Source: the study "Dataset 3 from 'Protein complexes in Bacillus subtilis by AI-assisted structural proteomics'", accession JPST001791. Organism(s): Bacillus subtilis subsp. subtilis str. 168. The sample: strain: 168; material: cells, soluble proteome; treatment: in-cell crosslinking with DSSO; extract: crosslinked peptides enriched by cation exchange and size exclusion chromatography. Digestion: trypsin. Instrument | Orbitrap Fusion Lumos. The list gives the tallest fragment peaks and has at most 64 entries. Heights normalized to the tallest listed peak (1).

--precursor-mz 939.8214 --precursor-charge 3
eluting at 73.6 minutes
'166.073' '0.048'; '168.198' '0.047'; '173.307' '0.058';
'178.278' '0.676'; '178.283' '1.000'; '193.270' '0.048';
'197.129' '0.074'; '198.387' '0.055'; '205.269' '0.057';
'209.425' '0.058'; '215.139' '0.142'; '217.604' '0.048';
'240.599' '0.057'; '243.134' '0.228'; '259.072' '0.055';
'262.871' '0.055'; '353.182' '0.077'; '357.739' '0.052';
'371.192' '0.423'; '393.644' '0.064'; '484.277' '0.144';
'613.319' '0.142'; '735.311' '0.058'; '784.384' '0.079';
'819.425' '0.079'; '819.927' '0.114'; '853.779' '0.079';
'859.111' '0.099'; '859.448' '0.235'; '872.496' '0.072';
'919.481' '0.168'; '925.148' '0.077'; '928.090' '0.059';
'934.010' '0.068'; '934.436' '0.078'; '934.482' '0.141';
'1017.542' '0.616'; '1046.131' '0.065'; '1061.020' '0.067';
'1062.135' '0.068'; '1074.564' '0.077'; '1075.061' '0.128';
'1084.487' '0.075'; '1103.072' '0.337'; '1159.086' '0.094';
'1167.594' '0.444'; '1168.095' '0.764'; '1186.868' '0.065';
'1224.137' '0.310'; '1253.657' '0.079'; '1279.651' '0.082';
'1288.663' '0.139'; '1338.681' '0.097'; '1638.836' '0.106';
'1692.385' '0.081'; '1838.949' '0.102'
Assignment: IEQIEGNPVTVGEIDITLYRDDLSK, 90%
Chemical formula: C123H201N31O44 | Theoretical neutral mass: 2816.4444 Da | Intensity explained: 56% | Backbone bonds with an ion: 9 of 24 | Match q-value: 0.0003 | Source protein: Bifunctional protein PyrR (pyrR, P39765)
Fragment matches: 197.129 = PV internal | 215.139 = a(2) | 243.134 = b(2) | 353.182 = b(3)-H2O | 371.192 = b(3) | 484.277 = b(4) | 613.319 = b(5) | 784.384 = b(7) | 819.425 = y(14)²⁺ | 819.927 = y(14)²⁺ 13C | 859.111 = y(23)³⁺ | 859.448 = y(23)³⁺ 13C | 919.481 = y(16)²⁺ | 1017.542 = y(18)²⁺ | 1074.564 = y(19)²⁺ | 1075.061 = y(19)²⁺ 13C | 1103.072 = y(20)²⁺ | 1159.086 = y(21)-NH3²⁺ | 1167.594 = y(21)²⁺ | 1168.095 = y(21)²⁺ 13C | 1224.137 = y(22)²⁺ | 1279.651 = y(23)-NH3²⁺ | 1338.681 = y(11)